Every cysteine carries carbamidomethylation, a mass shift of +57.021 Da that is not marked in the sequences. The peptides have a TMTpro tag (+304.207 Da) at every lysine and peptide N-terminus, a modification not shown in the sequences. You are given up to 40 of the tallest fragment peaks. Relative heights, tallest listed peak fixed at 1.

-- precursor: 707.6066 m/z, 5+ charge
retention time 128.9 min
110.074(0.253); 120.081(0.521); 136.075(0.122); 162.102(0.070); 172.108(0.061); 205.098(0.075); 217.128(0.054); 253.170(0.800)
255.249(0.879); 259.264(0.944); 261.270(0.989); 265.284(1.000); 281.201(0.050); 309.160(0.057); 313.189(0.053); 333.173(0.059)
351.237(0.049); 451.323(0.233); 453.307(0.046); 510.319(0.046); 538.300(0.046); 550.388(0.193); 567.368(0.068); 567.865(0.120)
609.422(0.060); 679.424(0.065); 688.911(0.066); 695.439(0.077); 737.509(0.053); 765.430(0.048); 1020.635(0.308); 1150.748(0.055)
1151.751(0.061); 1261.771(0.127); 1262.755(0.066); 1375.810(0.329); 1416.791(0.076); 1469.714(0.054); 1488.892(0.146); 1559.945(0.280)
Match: KPADLQNLAPGTHPPFITFNSEVK (high)
Mass error: +2.9 ppm
Explained intensity: 30%
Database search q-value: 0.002
Measured neutral mass: 3532.997 Da
Fragment annotation: immonium H at 110.074 | immonium F at 120.081 | y_1 at 451.323 | b_3^2 at 453.307 | y_2 at 550.388 | b_5^2 at 567.368 | y_3 at 679.424 | b_1 at 737.509 | b_4 at 1020.635 | b_6 at 1261.771 | b_7 at 1375.810 | b_8 at 1488.892 | b_9 at 1559.945

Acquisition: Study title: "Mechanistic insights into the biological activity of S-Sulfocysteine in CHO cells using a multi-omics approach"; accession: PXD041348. The analysed material came from Cricetulus griseus. Recorded for this sample: run type: fraction series; strain: CHO-K1 GS; material: cells; extract: tryptic peptides, high pH reversed-phase fraction; fraction: fraction 4. The sample was digested using trypsin. Spectrometer: timsTOF Pro.